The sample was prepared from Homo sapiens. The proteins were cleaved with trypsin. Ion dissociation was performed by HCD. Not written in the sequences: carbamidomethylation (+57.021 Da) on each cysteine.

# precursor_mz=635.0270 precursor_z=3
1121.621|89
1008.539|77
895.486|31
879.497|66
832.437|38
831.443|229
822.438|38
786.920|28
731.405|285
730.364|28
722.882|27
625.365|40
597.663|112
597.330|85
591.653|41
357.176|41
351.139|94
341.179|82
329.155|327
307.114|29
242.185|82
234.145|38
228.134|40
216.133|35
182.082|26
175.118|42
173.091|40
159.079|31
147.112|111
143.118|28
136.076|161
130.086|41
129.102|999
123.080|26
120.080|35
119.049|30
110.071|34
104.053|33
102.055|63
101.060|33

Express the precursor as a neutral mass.
1902.059 Da; that is (m/z − 1.00728) times 3.

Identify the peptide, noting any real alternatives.
IKAEPDKIEAFRASLSK - almost certain, 99%

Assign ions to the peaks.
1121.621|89 [y10]
1008.539|77 [y9]
895.486|31 [y16++]
879.497|66 [y8]
832.437|38 [unassigned]
831.443|229 [y15++]
822.438|38 [y15-H2O++]
786.920|28 [y14-H2O++]
731.405|285 [y13++]
730.364|28 [unassigned]
722.882|27 [y13-NH3++]
625.365|40 [y11++]
597.663|112 [y16+++ 13C]
597.330|85 [y16+++]
591.653|41 [unassigned]
357.176|41 [unassigned]
351.139|94 [unassigned]
341.179|82 [internal PDK]
329.155|327 [unassigned]
307.114|29 [unassigned]
242.185|82 [b2]
234.145|38 [y2]
228.134|40 [unassigned]
216.133|35 [y2-H2O]
182.082|26 [unassigned]
175.118|42 [unassigned]
173.091|40 [unassigned]
159.079|31 [unassigned]
147.112|111 [y1]
143.118|28 [unassigned]
136.076|161 [unassigned]
130.086|41 [y1-NH3]
129.102|999 [y1-H2O]
123.080|26 [unassigned]
120.080|35 [immonium F]
119.049|30 [unassigned]
110.071|34 [unassigned]
104.053|33 [unassigned]
102.055|63 [immonium E]
101.060|33 [unassigned]